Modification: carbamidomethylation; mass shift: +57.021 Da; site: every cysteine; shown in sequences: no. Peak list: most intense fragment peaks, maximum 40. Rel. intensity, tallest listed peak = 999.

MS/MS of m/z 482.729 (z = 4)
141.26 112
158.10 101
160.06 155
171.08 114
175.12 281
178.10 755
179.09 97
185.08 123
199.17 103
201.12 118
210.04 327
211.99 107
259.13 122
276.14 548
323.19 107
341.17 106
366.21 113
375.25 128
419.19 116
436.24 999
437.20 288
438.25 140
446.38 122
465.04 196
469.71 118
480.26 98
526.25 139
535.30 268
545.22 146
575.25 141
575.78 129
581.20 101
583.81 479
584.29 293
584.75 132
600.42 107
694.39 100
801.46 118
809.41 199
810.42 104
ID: DNKDDVNHLDLNVCTR (almost certain)
Mods: only the fixed ones; Calculated monoisotopic mass: 1926.8854 Da; Explained intensity: 46%; Measured neutral mass: 1926.887 Da; Residues whose order the peaks leave open: D1-N7, L11-N12
Explained peaks:
141.26 112 (?)
158.10 101 (y1-NH3)
160.06 155 (?)
171.08 114 (?)
175.12 281 (y1)
178.10 755 (?)
179.09 97 (?)
185.08 123 (?)
199.17 103 (?)
201.12 118 (?)
210.04 327 (?)
211.99 107 (?)
259.13 122 (y2-NH3)
276.14 548 (y2)
323.19 107 (?)
341.17 106 (b3-NH3)
366.21 113 (?)
375.25 128 (?)
419.19 116 (y3-NH3)
436.24 999 (y3)
437.20 288 (y3 M+1)
438.25 140 (?)
446.38 122 (?)
465.04 196 (?)
469.71 118 (b8^2+)
480.26 98 (?)
526.25 139 (b9^2+)
535.30 268 (y4)
545.22 146 (?)
575.25 141 (?)
575.78 129 (?)
581.20 101 (?)
583.81 479 (b10^2+)
584.29 293 (?)
584.75 132 (?)
600.42 107 (?)
694.39 100 (?)
801.46 118 (b7)
809.41 199 (?)
810.42 104 (?)

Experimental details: Proteins were cut into peptides with trypsin. MS2 fragmentation method: HCD. Expect fragment mass errors of up to 0.5 m/z.